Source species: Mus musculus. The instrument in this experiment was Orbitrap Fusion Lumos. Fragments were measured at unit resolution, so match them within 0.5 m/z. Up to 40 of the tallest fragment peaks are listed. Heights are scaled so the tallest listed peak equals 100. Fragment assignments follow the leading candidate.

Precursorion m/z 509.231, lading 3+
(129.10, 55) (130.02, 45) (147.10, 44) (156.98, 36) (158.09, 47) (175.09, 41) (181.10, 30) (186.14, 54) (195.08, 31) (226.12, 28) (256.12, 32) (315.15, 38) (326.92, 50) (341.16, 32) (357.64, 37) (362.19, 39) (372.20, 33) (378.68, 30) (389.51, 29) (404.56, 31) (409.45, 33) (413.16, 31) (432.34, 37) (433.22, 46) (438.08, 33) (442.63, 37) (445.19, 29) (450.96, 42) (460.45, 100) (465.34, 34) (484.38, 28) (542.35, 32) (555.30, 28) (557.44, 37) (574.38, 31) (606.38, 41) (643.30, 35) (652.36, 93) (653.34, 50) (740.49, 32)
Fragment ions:
175.09	y1
413.16	y3
484.38	y4
555.30	y5
652.36	y6
606.38	y11++
186.14	b2
315.15	b3
438.08	b8++
158.09	a2
653.34	y6 M+1
Plausible peptides:
- NAEPPSPT[+79.9663]PAAHTR (55%)
- NAEPPS[+79.9663]PTPAAHTR (40%)
Too few site-determining ions to place the modification firmly.